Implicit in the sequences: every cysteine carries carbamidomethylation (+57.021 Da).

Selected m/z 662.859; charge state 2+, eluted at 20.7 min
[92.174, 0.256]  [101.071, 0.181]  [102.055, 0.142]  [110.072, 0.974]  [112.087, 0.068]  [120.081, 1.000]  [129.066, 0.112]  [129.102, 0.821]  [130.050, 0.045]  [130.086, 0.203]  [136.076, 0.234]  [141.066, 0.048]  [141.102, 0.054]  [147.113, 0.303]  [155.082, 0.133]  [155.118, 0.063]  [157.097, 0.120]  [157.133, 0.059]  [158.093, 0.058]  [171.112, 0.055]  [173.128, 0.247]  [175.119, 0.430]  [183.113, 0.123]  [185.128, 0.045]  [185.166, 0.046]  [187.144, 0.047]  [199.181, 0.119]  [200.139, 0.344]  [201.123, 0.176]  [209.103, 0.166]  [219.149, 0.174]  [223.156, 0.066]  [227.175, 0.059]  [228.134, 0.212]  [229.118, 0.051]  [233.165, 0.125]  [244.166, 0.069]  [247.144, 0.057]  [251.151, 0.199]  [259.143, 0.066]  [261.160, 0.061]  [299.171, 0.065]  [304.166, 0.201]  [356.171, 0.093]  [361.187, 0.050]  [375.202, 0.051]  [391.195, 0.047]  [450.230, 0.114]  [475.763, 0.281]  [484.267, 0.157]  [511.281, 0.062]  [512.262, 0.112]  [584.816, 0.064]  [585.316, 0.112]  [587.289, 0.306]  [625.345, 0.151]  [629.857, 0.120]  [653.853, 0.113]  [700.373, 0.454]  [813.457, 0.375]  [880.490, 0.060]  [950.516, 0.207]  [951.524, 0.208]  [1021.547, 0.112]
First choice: GVFAHLLHTSSR
Certainty: confident, 99%
Calculated monoisotopic mass: 1323.7048 Da; Intensity explained: 65%; Cleavages seen: 8 of 11; From protein: DNA-binding protein, putative phage protein (VSAL_I1645, B6EME6); Protein positions: 57-68; Protein's organism: Aliivibrio salmonicida; Neutral mass: 1323.703 Da; Order taken from the database: G1-V2, T9-S11
Ion assignments: 175.119: y1; 450.230: y4; 587.289: y5; 700.373: y6; 813.457: y7; 950.516: y8; 475.763: y8^2+; 1021.547: y9; 511.281: y9^2+; 584.816: y10^2+; 157.097: b2; 304.166: b3; 375.202: b4; 512.262: b5; 625.345: b6; 158.093: y1-NH3; 129.102: a2; 484.267: a5; 653.853: precursor-H2O^2+; 199.181: int. LL-CO; 209.103: int. AH; 219.149: int. VF-CO; 223.156: int. HL-CO; 227.175: int. LL; 247.144: int. VF; 251.151: int. HL; 356.171: int. FAH; 110.072: immonium H; 112.087: immonium R-NH3; 120.081: immonium F; 951.524: y8 iso1

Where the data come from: Organism: Aliivibrio salmonicida LFI1238. Cultures in minimal medium with 1% beta-chitin harvested at mid-exponential phase; supernatant, pellet and chitin-bound fractions; BugBuster lysis, TCA precipitation, short SDS-gel cleanup, in-gel trypsin digestion, C18 ZipTip; label-free LC-MS/MS on Q Exactive. Sample details: strain: LFI1238; medium: minimal medium with 1% beta-chitin as sole carbon source; time: mid-exponential phase. Digestion enzyme: trypsin. The fragmentation method was HCD, and the measurements were made on Q Exactive.